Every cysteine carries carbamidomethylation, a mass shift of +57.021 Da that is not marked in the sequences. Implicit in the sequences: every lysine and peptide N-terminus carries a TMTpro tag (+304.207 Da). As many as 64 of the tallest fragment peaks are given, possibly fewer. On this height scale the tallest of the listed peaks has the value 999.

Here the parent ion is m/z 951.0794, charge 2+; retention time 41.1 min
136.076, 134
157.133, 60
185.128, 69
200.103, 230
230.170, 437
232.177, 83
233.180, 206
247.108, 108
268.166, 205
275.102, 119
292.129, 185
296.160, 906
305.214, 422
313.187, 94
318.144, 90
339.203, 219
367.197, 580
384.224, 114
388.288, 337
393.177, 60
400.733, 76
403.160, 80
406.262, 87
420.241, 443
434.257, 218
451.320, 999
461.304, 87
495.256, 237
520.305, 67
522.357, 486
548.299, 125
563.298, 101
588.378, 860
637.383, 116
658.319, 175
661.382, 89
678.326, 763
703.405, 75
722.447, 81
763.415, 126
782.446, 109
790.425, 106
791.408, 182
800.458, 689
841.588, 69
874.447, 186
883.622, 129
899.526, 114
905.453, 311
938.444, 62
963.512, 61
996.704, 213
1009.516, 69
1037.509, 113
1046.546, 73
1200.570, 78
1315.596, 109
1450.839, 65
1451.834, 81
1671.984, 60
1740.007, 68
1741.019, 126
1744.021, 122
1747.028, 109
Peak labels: y1+ at 451.320, y2+ at 883.622, y3+ at 996.704, b1+ at 420.241, b2+ at 548.299, b3+ at 661.382, b4+ at 790.425, b5+ at 905.453, b7+ at 1450.839, a2+ at 520.305, intact tag at 305.214, b7+ M+1 at 1451.834
Putative IDs:
- DQLEDLKK [99%]
Precursor error: -0.5 ppm | Bond coverage: 7 of 7 | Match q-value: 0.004 | From protein: Rho-associated protein kinase 2 (Rock2, Q62868) | Organism: Rattus norvegicus | Neutral mass: 1900.144 Da

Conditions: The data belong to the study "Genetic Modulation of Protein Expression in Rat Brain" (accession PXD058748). This sample is of Rattus norvegicus origin. Sample conditions: material: whole brain. Protease for the digest: trypsin. MS instrument: Orbitrap Fusion | fragmentation: HCD.